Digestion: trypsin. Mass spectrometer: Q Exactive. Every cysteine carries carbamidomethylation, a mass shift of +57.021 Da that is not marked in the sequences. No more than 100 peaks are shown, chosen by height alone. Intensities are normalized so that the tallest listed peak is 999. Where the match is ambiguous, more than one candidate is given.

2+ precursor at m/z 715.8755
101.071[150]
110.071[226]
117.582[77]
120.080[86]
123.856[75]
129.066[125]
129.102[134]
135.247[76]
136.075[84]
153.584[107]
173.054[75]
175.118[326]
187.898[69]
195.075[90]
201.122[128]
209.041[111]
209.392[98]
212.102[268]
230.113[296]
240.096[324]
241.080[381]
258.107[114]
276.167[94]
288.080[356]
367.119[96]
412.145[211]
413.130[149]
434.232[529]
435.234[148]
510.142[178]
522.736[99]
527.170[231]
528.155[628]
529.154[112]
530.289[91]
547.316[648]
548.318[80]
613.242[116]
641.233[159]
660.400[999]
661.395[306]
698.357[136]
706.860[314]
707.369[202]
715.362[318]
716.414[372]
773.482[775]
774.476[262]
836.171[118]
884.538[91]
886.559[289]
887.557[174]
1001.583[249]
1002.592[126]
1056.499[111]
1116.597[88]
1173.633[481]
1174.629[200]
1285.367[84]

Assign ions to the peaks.
| m/z | ion |
|---|---|
| 101.071 | a1+ |
| 173.054 | GD internal |
| 175.118 | y1+ |
| 230.113 | a2+ |
| 240.096 | b2-H2O+ |
| 241.080 | b2-NH3+ |
| 258.107 | b2+ |
| 276.167 | y2+ |
| 288.080 | GDD internal |
| 412.145 | b4-H2O+ |
| 413.130 | b4-NH3+ |
| 434.232 | y4+ |
| 435.234 | y4+ isotope |
| 527.170 | b5-H2O+ |
| 528.155 | b5-NH3+ |
| 529.154 | b5-NH3+ isotope |
| 530.289 | y5-NH3+ |
| 547.316 | y5+ |
| 548.318 | y5+ isotope |
| 641.233 | b6-NH3+ |
| 660.400 | y6+ |
| 706.860 | precursor-H2O++ |
| 773.482 | y7+ |
| 886.559 | y8+ |
| 887.557 | y8+ isotope |
| 1001.583 | y9+ |
| 1002.592 | y9+ isotope |
| 1173.633 | y11+ |
| 1174.629 | y11+ isotope |

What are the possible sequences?
QEGDDIILLGTTR - very high, 99%

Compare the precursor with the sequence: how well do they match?
The deviation from the calculated m/z of 715.8779 is -3.4 ppm.